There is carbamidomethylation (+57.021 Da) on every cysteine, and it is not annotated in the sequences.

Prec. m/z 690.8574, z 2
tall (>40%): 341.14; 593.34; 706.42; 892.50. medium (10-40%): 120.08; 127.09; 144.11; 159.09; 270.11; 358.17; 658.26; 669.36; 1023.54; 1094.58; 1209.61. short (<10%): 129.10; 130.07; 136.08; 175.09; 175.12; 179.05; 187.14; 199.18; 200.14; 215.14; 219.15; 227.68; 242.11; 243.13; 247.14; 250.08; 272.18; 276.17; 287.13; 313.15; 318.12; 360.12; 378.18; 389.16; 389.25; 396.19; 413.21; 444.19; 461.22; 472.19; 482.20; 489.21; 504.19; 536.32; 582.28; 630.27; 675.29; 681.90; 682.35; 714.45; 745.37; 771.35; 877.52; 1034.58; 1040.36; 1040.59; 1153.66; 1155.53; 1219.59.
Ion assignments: y1 +R (175.12); y2 +P (272.18); y9 (1023.54); b3 +KDN (358.17); b3-NH3 (341.14); parent-NH3++ (682.35)
Best candidate: KDNPNRGNVNPR
P(correct): 0.85
Not ruled out: -
Modifications: none
Precursor error: -1.1 ppm
Bond coverage: 3 of 11
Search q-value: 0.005
Species: Homo sapiens
Order not shown by the fragments: K1-N3, P4-N10

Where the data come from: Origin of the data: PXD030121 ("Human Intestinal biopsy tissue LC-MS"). The sample under study is from Homo sapiens. Proteins were subjected to digestion with trypsin. Acquisition details: instrument Orbitrap Exploris 480, fragmentation HCD.